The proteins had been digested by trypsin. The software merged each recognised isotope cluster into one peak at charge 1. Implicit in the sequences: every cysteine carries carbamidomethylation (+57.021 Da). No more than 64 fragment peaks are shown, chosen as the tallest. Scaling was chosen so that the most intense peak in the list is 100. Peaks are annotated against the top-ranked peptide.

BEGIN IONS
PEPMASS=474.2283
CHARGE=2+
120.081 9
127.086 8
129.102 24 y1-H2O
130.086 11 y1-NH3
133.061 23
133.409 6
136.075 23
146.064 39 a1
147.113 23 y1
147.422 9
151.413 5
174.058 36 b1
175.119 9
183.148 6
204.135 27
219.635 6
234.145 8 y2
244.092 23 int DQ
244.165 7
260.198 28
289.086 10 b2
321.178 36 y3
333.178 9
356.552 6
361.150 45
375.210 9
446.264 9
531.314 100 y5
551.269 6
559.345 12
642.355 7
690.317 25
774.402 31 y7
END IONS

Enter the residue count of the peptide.
It has 8 residues.

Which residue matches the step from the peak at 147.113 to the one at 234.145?
Gap 87.032: serine (S), residue mass 87.032.

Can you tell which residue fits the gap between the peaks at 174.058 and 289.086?
Subtraction gives 115.028, which matches the residue mass of aspartate (D) (115.027).

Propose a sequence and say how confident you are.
{"(+42.01)-MDQPLSSK": "99%"}

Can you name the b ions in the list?
b1 and b2.

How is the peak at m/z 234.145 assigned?
At m/z 234.145: y2, corresponding to the last 2 residues (SK), charge 1+.

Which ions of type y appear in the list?
y1, y2, y3, y5 and y7.